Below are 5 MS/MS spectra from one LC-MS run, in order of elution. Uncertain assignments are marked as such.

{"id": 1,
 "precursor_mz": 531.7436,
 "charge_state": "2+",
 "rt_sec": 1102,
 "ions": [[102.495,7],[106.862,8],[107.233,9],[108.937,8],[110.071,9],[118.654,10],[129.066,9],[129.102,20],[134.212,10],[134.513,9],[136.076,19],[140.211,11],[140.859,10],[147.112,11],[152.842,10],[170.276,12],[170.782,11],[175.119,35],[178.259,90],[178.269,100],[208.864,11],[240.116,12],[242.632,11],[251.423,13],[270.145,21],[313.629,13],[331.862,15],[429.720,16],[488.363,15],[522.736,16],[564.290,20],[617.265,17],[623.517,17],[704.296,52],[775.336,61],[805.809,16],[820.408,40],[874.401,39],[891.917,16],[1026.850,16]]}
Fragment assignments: 775.34: y6, 704.30: y5, 874.40: y7, 175.12: y1, 270.15: b3-H2O, 617.27: y4, 522.74: p-H2O++, 110.07: immonium H
Candidates:
1) STVASC[+71.0371]MHR	70%
2) other	30%
Precursor neutral mass: 1061.473 Da

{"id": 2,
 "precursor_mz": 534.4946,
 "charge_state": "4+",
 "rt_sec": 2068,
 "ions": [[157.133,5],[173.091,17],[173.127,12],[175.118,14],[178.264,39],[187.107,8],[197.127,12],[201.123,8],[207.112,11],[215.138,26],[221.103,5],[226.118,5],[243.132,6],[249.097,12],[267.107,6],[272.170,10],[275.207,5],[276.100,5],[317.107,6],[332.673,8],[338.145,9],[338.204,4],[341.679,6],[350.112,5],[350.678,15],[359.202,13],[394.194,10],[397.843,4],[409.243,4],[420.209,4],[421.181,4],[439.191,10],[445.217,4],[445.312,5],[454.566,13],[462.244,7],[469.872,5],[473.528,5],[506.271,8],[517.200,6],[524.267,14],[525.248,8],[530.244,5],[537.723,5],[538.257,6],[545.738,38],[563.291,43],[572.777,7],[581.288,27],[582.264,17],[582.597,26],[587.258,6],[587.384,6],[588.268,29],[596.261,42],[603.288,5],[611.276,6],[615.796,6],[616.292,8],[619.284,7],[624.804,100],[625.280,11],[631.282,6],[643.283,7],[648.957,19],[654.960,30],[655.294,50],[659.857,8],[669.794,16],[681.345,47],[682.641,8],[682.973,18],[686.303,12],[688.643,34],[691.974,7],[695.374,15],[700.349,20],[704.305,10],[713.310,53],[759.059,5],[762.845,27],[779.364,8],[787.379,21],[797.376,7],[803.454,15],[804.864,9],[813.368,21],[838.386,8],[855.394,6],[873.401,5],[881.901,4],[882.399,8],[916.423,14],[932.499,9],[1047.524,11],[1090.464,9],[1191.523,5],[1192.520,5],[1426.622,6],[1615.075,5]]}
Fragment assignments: 713.31: y12++, 655.29: y17+++ isotope, 563.29: y5, 596.26: y10++, 545.74: y9++, 688.64: y18+++, 654.96: y17+++, 588.27: y15+++, 762.85: y13++, 787.38: y7, 813.37: y14++, 700.35: y6, 173.09: b2, 669.79: y11++, 350.68: y6++, 916.42: y8, 175.12: y1, 359.20: y3, 249.10: internal EH-H2O, 173.13: internal TV-CO, 394.19: y7++, 439.19: internal TAEH, 272.17: y2, 704.31: y12-H2O++, 1090.46: y9, 338.15: internal AEH, 882.40: y15++ isotope, 506.27: y4, 201.12: internal TV, 779.36: b8-H2O, 187.11: internal VS, 797.38: b8, 587.26: y10-H2O++, 631.28: y16+++, 611.28: b6, 267.11: internal EH, 1192.52: y10 isotope, 1191.52: y10, 276.10: internal TC[+71.0371], 226.12: b3-H2O, 881.90: y15++, 397.84: y10+++
Candidates:
1) ATAEHTVSFTC[+71.0371]ESHGFSPR	90%
Calculated mass: 2133.9538 Da
Bonds covered: 18 of 18
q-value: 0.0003
Precursor neutral mass: 2133.949 Da

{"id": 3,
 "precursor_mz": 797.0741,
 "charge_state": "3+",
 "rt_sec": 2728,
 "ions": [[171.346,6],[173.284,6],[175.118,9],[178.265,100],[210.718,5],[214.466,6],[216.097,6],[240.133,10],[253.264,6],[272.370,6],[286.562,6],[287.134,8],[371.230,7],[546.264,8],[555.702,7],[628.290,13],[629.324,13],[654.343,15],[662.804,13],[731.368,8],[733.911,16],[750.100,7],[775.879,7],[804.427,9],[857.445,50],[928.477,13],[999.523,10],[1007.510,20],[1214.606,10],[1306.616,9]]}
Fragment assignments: 857.45: y8, 1007.51: b10, 654.34: b7, 928.48: y9, 1214.61: y12, 240.13: internal AAP, 999.52: y10, 175.12: y1, 287.13: internal ASQ, 546.26: y5
Candidates:
1) LPSPTSAPQQPASQAAPLTQGQ[+0.9840]GR	45%
2) LPSPTSAPQQPASQAAPLTQ[+0.9840]GQGR	40%
3) other	15%
Too few site-determining ions to place the modification firmly.
Precursor neutral mass: 2388.200 Da

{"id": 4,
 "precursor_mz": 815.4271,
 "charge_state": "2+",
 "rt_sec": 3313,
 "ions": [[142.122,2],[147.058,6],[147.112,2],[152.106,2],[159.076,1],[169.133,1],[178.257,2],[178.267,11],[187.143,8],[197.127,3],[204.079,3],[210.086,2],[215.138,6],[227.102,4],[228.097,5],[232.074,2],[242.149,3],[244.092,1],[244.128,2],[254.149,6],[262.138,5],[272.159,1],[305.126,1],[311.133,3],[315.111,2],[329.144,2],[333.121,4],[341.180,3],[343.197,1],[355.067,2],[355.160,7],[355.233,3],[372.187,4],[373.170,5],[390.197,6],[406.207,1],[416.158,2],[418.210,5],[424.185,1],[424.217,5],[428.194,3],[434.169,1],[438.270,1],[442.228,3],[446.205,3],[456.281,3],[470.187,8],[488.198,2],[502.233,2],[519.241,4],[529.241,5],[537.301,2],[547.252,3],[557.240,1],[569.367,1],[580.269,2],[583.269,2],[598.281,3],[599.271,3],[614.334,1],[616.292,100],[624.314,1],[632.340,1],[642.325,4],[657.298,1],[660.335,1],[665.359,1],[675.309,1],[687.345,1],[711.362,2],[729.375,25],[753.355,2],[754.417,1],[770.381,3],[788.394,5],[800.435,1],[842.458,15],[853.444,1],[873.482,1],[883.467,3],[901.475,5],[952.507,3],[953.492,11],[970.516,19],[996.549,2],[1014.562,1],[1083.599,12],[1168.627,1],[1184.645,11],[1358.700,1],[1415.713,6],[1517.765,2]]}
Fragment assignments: 616.29: y5, 729.38: y6, 970.52: y8, 842.46: y7, 1083.60: y9, 1184.65: y10, 953.49: y8-NH3, 187.14: a2, 470.19: internal PEQD, 355.16: internal PEQ, 1415.71: y12, 215.14: b2, 390.20: y3, 254.15: b3-H2O, 418.21: a4, 529.24: b5-H2O, 262.14: y2, 901.48: b8, 373.17: y3-NH3, 788.39: b7, 519.24: y4, 372.19: y3-H2O, 227.10: internal PE, 333.12: internal TGC[+71.0371], 642.33: b6-H2O, 242.15: internal IQ, 446.21: b4, 456.28: internal TIQL, 197.13: b2-H2O, 204.08: internal GC[+71.0371]-CO, 598.28: y5-H2O, 883.47: b8-H2O, 355.23: internal IQL, 547.25: b5, 428.19: b4-H2O, 952.51: y8-H2O, 770.38: b7-H2O, 147.11: y1, 996.55: b9-H2O, 315.11: internal TGC[+71.0371]-H2O, 711.36: y6-H2O, 244.13: y2-H2O, 232.07: internal GC[+71.0371], 1358.70: y11, 632.34: a6, 1014.56: b9, 343.20: internal TIQ, 434.17: internal TGC[+71.0371]T, 660.34: b6, 272.16: b3, 159.08: internal TG, 244.09: internal QD, 873.48: a8
Candidates:
1) LTGC[+71.0371]TIQLLPEQDK	90%
Calculated mass: 1628.8444 Da
Bonds covered: 12 of 13
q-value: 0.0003
Precursor neutral mass: 1628.840 Da

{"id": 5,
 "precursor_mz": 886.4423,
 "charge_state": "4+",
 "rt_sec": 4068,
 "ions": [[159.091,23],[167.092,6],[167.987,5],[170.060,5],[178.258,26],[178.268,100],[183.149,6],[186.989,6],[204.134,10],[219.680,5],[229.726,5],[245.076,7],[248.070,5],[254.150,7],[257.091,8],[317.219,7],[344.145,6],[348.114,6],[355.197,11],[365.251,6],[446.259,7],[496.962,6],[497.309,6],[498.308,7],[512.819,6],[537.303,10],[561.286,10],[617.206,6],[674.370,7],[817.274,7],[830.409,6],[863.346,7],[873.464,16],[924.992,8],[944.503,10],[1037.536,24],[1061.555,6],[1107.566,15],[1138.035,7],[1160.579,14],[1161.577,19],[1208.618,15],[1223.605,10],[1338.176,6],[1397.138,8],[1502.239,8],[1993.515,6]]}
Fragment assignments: 1037.54: y19++, 159.09: immonium W, 873.46: y9, 1107.57: y11, 1208.62: y12, 355.20: internal SGPL, 944.50: y10, 204.13: y2, 561.29: y5, 1223.61: y22++, 446.26: y4, 317.22: y3, 674.37: y6, 344.15: internal EVD
Candidates:
1) WSGPLSLQEVDEQPQHPLH[+57.0215]VTYAGAALDELGK	20%
2) WSGPLSLQEVDEQPQH[+57.0215]PLHVTYAGAALDELGK	20%
3) other	60%
Too few site-determining ions to place the modification firmly.
Precursor neutral mass: 3541.740 Da

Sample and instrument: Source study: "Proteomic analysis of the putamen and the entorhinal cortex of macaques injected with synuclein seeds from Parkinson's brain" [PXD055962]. Putamen and entorhinal cortex patches lysed in RIPA; 5 µg protein short SDS-PAGE, in-gel trypsin digestion, peptide extraction; label-free LC-MS/MS on Orbitrap Fusion Lumos. Conditions of this sample: organism: Papio (baboon). The proteins were cleaved with trypsin. Acquisition: HCD on Orbitrap Fusion Lumos.